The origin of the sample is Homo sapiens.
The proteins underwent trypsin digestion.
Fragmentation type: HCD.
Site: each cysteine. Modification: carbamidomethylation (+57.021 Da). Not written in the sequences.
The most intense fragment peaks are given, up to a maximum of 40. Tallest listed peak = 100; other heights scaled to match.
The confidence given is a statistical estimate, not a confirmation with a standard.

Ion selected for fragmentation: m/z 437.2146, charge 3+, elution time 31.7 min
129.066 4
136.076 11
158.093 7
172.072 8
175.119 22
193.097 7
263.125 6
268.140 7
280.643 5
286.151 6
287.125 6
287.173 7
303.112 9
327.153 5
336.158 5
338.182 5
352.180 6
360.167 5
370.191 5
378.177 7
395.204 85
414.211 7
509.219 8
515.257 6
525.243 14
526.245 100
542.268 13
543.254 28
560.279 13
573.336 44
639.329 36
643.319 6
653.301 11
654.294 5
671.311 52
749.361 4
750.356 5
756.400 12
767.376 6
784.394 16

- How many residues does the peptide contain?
  10 amino acid residues.

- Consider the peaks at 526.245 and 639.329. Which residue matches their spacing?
  Peak-to-peak difference 113.084; matches leucine or isoleucine (L/I), residue mass 113.084.

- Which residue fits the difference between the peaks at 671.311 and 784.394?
  The two peaks differ by 113.083; this matches leucine or isoleucine (L/I), residue mass 113.084.

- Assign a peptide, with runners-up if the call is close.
  ERQEQLMGYR
Confidence in the match: 0.99

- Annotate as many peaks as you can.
  136.08 is immonium Y, 158.09 is y1-NH3, 175.12 is y1, 263.13 is b4-H2O^2, 268.14 is b2-H2O, 286.15 is b2, 327.15 is b5-H2O^2, 336.16 is b5^2, 338.18 is y2, 378.18 is y3-NH3, 395.20 is y3, 414.21 is b3, 509.22 is y4-NH3, 515.26 is a4, 525.24 is b4-H2O, 526.25 is y4, 542.27 is int. RQEQ, 543.25 is b4, 639.33 is y5, 643.32 is a5, 653.30 is b5-H2O, 671.31 is b5, 750.36 is y6-NH3, 756.40 is a6, 784.39 is b6

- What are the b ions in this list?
  b2, b3, b4, b5 and b6.